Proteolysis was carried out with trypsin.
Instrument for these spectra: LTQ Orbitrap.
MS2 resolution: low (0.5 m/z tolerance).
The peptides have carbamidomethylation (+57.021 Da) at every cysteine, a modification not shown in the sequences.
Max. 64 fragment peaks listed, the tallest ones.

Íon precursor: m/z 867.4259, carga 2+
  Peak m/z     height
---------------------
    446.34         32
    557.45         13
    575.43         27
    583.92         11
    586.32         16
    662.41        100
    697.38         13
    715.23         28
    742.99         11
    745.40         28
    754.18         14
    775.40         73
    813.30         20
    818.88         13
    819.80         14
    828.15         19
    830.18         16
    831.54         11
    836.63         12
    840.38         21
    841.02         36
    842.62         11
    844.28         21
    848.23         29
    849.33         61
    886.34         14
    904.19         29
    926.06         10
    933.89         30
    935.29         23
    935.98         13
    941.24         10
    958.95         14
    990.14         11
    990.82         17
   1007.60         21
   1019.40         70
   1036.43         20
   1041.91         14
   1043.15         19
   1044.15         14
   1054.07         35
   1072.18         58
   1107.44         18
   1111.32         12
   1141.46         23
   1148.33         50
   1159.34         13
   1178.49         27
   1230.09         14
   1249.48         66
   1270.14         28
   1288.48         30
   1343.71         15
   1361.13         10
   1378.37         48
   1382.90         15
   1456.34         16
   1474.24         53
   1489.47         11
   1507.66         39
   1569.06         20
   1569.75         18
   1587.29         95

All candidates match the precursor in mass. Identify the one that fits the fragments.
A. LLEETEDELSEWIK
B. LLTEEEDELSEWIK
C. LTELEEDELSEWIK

A - LLEETEDELSEWIK.

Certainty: 99%
Matched peaks: y5+ at 662.41; y6+ at 775.40; y8+ at 1019.40; y10+ at 1249.48; b9+ at 1072.18; y9+ at 1148.33; y11+ at 1378.37; y12+ at 1507.66; y3+ at 446.34; b11+ at 1288.48; y7+ at 904.19; b6+ at 715.23; b10-H2O+ at 1141.46; b13-H2O+ at 1569.75; b5+ at 586.32; b7+ at 830.18; y12++ at 754.18; y7-H2O+ at 886.34; b6-H2O+ at 697.38; b10+ at 1159.34; y12-H2O+ at 1489.47; b8-H2O+ at 941.24